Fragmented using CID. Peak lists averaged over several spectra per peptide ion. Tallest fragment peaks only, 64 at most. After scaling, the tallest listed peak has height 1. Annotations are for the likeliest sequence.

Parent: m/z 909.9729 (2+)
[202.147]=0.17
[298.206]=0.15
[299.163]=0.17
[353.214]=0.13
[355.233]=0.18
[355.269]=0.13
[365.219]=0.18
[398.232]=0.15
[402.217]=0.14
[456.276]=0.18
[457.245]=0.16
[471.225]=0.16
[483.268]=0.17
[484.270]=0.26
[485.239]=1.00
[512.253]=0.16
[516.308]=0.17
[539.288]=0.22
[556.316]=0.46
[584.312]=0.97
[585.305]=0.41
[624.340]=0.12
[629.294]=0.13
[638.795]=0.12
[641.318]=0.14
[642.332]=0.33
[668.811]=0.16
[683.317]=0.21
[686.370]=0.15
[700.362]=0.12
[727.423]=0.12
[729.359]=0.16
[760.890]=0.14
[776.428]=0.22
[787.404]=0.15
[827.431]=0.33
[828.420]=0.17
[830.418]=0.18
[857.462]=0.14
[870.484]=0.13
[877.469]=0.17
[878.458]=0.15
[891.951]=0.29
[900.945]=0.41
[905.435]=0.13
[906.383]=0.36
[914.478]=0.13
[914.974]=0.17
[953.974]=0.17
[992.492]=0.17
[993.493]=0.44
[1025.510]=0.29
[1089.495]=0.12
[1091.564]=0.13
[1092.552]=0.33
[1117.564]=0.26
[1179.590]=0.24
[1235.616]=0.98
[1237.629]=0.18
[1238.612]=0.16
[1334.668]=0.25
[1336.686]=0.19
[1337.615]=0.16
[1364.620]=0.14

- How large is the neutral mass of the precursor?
  Applying (m/z − 1.00728) × 2 yields 1817.931 Da.

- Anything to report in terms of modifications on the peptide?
  Negative.

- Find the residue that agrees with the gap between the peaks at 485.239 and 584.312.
  They sit 99.073 apart, and that matches valine (V) (residue mass 99.068).

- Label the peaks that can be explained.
  299.163 is b4, 457.245 is a5, 485.239 is b5, 516.308 is y5, 556.316 is a6, 584.312 is b6, 760.890 is y14++, 776.428 is y7, 827.431 is b9, 877.469 is y8, 878.458 is y8 13C, 900.945 is parent-H2O++, 992.492 is y9, 1025.510 is b11-H2O, 1091.564 is y10, 1235.616 is y12, 1334.668 is y13

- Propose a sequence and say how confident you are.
  GGALWVGSVDTPYAGQLK
Posterior probability: 0.99

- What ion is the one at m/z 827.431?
  m/z 827.431 corresponds to b9, i.e. the first 9 residues (GGALWVGSV), charge 1+.